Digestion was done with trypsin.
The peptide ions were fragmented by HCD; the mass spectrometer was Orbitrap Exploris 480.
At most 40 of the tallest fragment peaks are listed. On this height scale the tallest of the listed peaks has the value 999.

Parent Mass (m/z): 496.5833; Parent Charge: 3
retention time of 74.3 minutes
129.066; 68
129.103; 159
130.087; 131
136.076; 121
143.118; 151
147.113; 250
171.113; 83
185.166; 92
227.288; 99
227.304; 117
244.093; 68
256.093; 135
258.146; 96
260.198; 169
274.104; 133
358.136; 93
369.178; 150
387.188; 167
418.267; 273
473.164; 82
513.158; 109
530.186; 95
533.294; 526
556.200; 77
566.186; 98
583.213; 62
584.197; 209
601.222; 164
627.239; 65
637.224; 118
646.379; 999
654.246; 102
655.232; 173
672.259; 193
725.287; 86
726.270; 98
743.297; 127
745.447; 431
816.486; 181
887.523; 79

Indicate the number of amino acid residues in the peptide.
16 amino acid residues.

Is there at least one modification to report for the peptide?
No.

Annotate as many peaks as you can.
129.066 -> b2, 129.103 -> y1-H2O, 130.087 -> y1-NH3, 143.118 -> internal-AV-CO, 147.113 -> y1, 171.113 -> internal-AV, 244.093 -> b3, 256.093 -> internal-DSA-H2O, 258.146 -> y5-H2O++, 260.198 -> y2, 274.104 -> internal-DSA, 358.136 -> b4, 387.188 -> internal-LDSA, 418.267 -> y4, 473.164 -> b5, 513.158 -> b6-NH3, 530.186 -> b6, 533.294 -> y5, 583.213 -> b7-H2O, 584.197 -> b7-NH3, 601.222 -> b7, 646.379 -> y6, 654.246 -> b8-H2O, 655.232 -> b8-NH3, 672.259 -> b8, 725.287 -> b9-H2O, 726.270 -> b9-NH3, 743.297 -> b9, 745.447 -> y7, 816.486 -> y8, 887.523 -> y9

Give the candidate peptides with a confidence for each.
AGDNDGAAAVLDSAIK
Posterior probability: 99%

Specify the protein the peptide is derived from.
Signal recognition particle subunit SRP72 (At1g67680, Q9FXD4), residues 444 to 459 (shared; other genes: 3).

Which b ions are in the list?
b2, b3, b4, b5, b6, b7, b8 and b9.